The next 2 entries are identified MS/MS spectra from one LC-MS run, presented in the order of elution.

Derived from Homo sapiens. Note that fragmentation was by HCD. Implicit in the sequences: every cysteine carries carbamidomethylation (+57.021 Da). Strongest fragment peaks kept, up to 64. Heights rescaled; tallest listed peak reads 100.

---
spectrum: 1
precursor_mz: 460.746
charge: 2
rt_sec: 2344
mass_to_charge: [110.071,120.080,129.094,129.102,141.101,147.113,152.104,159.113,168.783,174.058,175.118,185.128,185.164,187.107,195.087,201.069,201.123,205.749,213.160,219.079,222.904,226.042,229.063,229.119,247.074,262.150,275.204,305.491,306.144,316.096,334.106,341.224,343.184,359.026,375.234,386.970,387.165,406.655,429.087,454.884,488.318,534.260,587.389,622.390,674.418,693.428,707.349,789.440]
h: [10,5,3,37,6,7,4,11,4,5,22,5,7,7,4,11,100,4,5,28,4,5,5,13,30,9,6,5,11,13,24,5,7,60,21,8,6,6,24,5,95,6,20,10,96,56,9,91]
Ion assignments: 175.118: y1 +R, 262.150: y2 +S, 375.234: y3 +I, 488.318: y4 +I, 587.389: y5 +V, 674.418: y6 +S, 789.440: y7 +D, 247.074: b2 +MD, 334.106: b3 +S, 229.063: b2-H2O, 316.096: b3-H2O, 219.079: a2, 159.113: int(SV-CO), 185.164: int(VI-CO), 187.107: int(SV), 201.123: int(IS), 213.160: int(VI)
Suggested sequence: MDSVIISR [99%]
Protein match: Protein PALS1 (PALS1, Q8N3R9); Taxon: Homo sapiens; Measured neutral mass: 919.477 Da

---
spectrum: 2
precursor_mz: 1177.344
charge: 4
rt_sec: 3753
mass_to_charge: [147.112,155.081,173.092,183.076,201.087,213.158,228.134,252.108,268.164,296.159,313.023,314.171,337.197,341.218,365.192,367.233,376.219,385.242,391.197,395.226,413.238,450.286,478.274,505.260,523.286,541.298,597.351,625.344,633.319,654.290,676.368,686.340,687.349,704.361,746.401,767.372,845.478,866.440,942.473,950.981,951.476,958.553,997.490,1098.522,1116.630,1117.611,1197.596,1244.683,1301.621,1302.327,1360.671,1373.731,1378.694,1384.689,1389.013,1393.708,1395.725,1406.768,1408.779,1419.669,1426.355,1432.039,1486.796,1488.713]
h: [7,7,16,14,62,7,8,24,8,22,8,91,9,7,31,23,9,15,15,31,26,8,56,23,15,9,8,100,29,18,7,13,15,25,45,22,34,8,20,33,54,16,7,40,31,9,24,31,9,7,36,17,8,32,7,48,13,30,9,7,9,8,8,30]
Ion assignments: 147.112: y1 +K, 376.219: y4 +GTA, 505.260: y5 +E, 633.319: y6 +Q, 746.401: y7 +L, 845.478: y8 +V, 958.553: y9 +L, 1116.630: y11 +GT, 1244.683: y13 +GA, 1373.731: y14 +E, 1486.796: y15 +L, 365.192: y7-NH3++, 252.108: int(GGH), 296.159: int(TPP), 341.218: int(VLQ)
Suggested sequence: DAWFCRWFQLTPPRGGHLLFPCYQWLEGAGTLVLQEGTAK [90%]
Protein match: Polyunsaturated fatty acid lipoxygenase ALOX15B (ALOX15B, O15296); Taxon: Homo sapiens; Measured neutral mass: 4705.347 Da